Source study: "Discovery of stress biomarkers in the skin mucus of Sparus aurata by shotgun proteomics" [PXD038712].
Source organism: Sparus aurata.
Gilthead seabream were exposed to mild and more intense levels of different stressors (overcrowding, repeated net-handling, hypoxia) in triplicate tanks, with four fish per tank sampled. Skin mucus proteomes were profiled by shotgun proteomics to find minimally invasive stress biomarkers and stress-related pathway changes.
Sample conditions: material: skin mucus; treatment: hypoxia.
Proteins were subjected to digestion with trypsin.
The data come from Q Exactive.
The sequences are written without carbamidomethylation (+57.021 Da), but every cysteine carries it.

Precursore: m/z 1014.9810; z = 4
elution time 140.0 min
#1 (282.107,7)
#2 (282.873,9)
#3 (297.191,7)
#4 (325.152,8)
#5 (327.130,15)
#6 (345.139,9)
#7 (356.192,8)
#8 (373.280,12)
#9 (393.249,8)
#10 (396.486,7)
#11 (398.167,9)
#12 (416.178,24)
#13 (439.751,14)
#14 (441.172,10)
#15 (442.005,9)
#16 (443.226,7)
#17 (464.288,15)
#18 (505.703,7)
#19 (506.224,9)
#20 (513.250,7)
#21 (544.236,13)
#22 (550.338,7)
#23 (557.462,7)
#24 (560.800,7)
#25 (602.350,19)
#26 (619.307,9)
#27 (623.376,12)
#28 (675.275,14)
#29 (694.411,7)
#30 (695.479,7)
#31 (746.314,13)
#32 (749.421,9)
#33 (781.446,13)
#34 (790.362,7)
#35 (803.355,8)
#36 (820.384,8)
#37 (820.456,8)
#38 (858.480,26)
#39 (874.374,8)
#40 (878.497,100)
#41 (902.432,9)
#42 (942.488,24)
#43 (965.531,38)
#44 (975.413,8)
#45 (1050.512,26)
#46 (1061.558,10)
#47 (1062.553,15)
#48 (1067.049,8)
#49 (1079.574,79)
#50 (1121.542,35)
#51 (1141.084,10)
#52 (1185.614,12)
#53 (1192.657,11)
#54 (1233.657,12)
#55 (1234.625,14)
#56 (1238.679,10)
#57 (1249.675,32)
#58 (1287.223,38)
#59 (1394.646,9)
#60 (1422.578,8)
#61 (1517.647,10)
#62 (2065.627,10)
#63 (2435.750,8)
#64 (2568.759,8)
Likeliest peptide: GDTAAQMAQTLSFGCGEGVHADFASLNAGINSPSASYILK, good
Mods: only the fixed ones | Calculated mass: 4055.8993 Da | Error: -1.1 ppm | Cleavages seen: 16 of 39 | Protein match: Leukocyte elastase inhibitor (SERPINB1, A0A671VW89) | Residues: 105-144 | Species: Sparus aurata | Precursor neutral mass: 4055.895 Da | Order not shown by the fragments: G1-A4, L11-A28, S36-Y37, I38-K40
Annotation:
- 327.130: b4-H2O
- 345.139: b4
- 356.192: internal LNAG
- 373.280: y3
- 398.167: b5-H2O
- 416.178: b5
- 439.751: y8^2
- 506.224: internal PSASY
- 544.236: b6
- 619.307: internal PSASYI
- 623.376: y5
- 675.275: b7
- 694.411: y6
- 746.314: b8
- 781.446: y7
- 874.374: b9
- 878.497: y8
- 965.531: y9
- 975.413: b10
- 1061.558: y10-H2O
- 1062.553: y10-NH3
- 1079.574: y10
- 1192.657: y11
- 1249.675: y12